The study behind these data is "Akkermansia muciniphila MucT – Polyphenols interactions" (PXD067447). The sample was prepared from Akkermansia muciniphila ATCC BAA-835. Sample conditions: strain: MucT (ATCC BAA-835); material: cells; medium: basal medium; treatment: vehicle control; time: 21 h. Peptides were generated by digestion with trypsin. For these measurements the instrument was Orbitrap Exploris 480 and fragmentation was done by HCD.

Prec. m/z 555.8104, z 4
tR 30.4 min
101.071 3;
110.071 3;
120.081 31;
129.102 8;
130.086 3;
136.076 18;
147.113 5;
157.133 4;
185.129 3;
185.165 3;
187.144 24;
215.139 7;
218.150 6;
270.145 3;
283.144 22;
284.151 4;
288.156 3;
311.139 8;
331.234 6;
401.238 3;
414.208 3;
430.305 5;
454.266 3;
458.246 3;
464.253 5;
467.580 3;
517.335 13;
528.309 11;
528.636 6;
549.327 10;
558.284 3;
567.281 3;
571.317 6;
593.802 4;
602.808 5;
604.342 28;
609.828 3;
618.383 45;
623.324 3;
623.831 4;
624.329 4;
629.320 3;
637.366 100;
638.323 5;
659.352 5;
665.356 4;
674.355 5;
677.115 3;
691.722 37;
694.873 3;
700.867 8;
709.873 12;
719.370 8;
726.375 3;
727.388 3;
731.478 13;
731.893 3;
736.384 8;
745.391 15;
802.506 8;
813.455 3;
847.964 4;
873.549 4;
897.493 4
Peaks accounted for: 147.113 y1 +K, 218.150 y2 +A, 331.234 y3 +L, 430.305 y4 +V, 517.335 y5 +S, 618.383 y6 +T, 802.506 y8 +AI, 873.549 y9 +A, 215.139 b2 +TI, 623.831 b12++, 674.355 b13++ +T, 709.873 b14++ +A, 745.391 b15++ +A, 129.102 y1-H2O, 130.086 y1-NH3, 558.284 b11-H2O++, 665.356 b13-H2O++, 700.867 b14-H2O++, 736.384 b15-H2O++, 187.144 a2, 270.145 int(TSV-H2O), 288.156 int(TSV), 401.238 int(ITSV), 110.071 immonium H, 624.329 b12++ iso1
First choice: TIGHVDHGKTSLTAAITSVLAK
Match confidence: very likely
Mods: none
Elemental formula: C97H166N28O31
Calculated mass: 2219.2274 Da
Cleavages seen: 11 of 21
Protein match: Elongation factor Tu (tuf, B2UQY9)
Residues: 17-38
Measured neutral mass: 2219.212 Da
Termini: one end was not made by the enzyme